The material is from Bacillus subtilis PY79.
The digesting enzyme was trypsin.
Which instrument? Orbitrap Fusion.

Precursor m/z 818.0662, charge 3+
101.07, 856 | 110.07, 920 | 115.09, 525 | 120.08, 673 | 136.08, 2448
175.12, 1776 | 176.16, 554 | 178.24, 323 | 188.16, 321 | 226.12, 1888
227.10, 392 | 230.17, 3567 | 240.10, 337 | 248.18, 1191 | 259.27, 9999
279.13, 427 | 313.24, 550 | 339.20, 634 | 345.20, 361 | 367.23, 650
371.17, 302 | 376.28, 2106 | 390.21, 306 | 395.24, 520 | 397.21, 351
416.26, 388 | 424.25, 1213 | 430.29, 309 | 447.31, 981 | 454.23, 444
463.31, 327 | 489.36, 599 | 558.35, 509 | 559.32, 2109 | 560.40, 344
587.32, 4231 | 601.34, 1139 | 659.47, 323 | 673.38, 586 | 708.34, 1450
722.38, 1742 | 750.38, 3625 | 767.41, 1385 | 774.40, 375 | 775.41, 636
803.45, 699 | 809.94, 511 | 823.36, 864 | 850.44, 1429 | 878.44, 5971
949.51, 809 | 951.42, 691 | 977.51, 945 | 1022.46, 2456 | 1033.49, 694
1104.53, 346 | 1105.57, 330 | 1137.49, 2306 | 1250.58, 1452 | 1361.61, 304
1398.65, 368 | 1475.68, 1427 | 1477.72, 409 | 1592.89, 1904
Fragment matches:
| m/z | ion |
|---|---|
| 101.07 | imm. Q |
| 110.07 | imm. H |
| 136.08 | imm. Y |
| 175.12 | y1 |
| 226.12 | PQ internal |
| 230.17 | cleaved tag |
| 339.20 | PQL internal |
| 367.23 | b1 |
| 416.26 | y3 |
| 424.25 | b2 |
| 454.23 | PQLD internal |
| 559.32 | a3 |
| 587.32 | b3 |
| 708.34 | y5 |
| 722.38 | a4 |
| 750.38 | b4 |
| 823.36 | y6 |
| 850.44 | a5 |
| 878.44 | b5 |
| 949.51 | a6 |
| 951.42 | y7 |
| 977.51 | b6 |
| 1022.46 | y8 |
| 1137.49 | y9 |
| 1250.58 | y10 |
| 1361.61 | y11-NH3 |
| 1475.68 | y12 |
Putative peptide: (+229.16)-HGYYQVPQLDAQDM(+31.99)EQLR - 90%
PTMs: a TMT 6/10/11-plex tag on the N-terminus and dioxidation on M14
Molecular formula: C103[13C]4H163N28[15N]O35S
Precursor error: +3.1 ppm
Organism: Bacillus subtilis
Precursor neutral mass: 2451.177 Da
Order not shown by the fragments: P7-Q8, M14-E15, Q16-L17